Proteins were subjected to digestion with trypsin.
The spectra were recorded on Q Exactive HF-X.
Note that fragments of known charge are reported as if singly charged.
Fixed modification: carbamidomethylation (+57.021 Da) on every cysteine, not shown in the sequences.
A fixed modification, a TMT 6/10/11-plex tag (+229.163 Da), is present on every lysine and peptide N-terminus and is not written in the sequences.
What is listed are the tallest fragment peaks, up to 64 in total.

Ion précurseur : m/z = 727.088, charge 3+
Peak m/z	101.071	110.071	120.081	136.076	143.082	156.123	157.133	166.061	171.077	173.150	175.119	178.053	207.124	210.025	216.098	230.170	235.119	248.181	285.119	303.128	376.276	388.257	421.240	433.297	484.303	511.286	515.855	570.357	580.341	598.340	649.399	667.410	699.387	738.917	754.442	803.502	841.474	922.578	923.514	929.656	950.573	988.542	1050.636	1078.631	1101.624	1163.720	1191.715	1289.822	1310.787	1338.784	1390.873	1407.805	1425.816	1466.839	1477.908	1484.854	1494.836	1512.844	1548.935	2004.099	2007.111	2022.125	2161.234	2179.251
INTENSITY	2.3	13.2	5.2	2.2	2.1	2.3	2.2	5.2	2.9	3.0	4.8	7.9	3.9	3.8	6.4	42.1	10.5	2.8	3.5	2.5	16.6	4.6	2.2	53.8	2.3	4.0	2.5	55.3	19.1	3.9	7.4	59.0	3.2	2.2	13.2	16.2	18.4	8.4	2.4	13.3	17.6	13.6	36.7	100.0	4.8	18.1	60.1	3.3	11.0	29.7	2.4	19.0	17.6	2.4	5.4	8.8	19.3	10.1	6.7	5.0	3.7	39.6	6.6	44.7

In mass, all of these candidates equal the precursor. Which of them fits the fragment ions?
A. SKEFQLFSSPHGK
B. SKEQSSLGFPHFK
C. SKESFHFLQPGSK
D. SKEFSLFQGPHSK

Which one? A, SKEFQLFSSPHGK. The b and y ions that match come to 16 for A, 2 for B, 2 for C and 5 for D.

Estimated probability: 99%
Assigned peaks: imm. Q (101.071) | imm. H (110.071) | imm. F (120.081) | int. PH-28 (207.124) | tag ion (230.170) | int. PH (235.119) | y1 (376.276) | y6^2+ (421.240) | y2 (433.297) | y3 (570.357) | y4-18 (649.399) | y4 (667.410) | y5 (754.442) | b3 (803.502) | y6 (841.474) | a4 (922.578) | y12-17^2+ (923.514) | b4 (950.573) | y7 (988.542) | a5 (1050.636) | b5 (1078.631) | y8 (1101.624) | a6 (1163.720) | b6 (1191.715) | a7 (1310.787) | b7 (1338.784) | b8-18 (1407.805) | b8 (1425.816) | a9 (1484.854) | b9-18 (1494.836) | b9 (1512.844) | parent (2179.251)